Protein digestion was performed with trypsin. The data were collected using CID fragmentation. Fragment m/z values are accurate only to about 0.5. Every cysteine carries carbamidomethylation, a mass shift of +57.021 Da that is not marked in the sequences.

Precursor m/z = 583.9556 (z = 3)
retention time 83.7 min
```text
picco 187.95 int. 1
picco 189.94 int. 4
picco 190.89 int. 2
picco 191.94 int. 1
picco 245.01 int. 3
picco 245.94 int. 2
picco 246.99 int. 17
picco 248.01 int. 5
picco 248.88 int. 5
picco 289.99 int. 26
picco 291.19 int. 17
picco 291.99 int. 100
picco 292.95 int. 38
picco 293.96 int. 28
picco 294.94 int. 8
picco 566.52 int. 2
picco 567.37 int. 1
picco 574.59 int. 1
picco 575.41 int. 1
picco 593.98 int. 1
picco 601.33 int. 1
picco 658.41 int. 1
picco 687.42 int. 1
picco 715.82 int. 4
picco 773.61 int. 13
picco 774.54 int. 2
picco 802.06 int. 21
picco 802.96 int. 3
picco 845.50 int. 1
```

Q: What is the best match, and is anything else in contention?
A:
- FGDDEFGHMLVEILK - 99%

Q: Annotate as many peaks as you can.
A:
y7 845.50
y12 2+ 715.82
y13 2+ 773.61
y14 2+ 802.06
a3 291.99

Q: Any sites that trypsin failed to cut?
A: No, none.

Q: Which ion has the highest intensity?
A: The ion a3 accounts for m/z 291.99: the first 3 residues (FGD), charge 1+, minus CO.

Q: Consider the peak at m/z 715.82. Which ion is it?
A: m/z: 715.82 | Ion: y12 2+ | Description: the last 12 residues (DEFGHMLVEILK), charge 2+

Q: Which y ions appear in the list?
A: y7, y12, y13 and y14.